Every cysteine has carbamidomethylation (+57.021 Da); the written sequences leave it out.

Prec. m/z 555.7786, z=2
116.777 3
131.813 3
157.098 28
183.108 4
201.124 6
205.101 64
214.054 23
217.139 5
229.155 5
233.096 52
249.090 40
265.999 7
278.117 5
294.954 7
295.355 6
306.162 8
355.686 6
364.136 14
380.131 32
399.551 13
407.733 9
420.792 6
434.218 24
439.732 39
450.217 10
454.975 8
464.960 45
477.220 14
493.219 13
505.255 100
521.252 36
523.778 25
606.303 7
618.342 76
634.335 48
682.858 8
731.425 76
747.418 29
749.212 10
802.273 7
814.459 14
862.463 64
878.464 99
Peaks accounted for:
mz,ion
306.162,y2 +MR
434.218,y3 +Q
505.255,y4 +A
618.342,y5 +L
731.425,y6 +L
878.464,y7 +M(ox)
439.732,y7++
233.096,b2 +TM
380.131,b3 +M(ox)
493.219,b4 +L
606.303,b5 +L
814.459,y7-CH4SO
407.733,y7-CH4SO++
205.101,a2
523.778,prec-CH4SO++
Interpretation: TMM(ox)LLAQMR
Confidence: 0.90
Lower-ranked matches: TM(ox)MLLAQMR - 0.10
Modifications: oxidation on M3 | Molecular formula: C45H83N13O13S3 | Precursor mass error: +2.8 ppm | Bonds covered: 6 of 8 | Source protein: Interferon alpha-6 (IFNA6, P05013) | Residues: 37-45 | Species: Homo sapiens | Residues whose order the peaks leave open: T1-M2, M8-R9

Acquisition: Species of origin: Homo sapiens. The sample was digested using trypsin. Fragmentation = HCD.